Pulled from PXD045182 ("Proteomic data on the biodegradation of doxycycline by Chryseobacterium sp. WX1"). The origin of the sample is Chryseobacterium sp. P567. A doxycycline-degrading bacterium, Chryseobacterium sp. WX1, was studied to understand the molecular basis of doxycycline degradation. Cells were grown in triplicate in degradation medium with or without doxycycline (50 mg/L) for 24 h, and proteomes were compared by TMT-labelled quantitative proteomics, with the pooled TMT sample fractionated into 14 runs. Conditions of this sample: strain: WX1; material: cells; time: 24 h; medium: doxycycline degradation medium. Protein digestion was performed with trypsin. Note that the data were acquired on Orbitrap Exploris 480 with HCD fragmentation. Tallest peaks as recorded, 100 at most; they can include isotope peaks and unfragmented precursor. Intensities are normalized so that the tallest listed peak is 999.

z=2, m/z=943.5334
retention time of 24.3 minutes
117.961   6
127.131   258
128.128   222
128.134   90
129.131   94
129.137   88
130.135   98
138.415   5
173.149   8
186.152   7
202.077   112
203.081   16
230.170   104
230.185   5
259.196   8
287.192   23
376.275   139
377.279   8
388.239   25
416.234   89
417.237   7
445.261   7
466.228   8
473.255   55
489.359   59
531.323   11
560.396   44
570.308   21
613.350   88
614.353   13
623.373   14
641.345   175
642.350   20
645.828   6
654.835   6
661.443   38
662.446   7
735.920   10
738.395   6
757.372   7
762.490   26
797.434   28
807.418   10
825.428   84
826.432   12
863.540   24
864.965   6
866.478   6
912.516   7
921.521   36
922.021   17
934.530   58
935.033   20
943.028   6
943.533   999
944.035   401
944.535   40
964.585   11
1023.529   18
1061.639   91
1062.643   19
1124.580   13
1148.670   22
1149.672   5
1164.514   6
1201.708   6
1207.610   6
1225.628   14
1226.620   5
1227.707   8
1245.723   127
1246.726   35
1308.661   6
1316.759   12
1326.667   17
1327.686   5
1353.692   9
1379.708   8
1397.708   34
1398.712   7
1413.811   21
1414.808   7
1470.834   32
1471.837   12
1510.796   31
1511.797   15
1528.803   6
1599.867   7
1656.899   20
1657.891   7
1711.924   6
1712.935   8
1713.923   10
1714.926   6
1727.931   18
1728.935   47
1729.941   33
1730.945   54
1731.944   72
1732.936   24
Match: unknown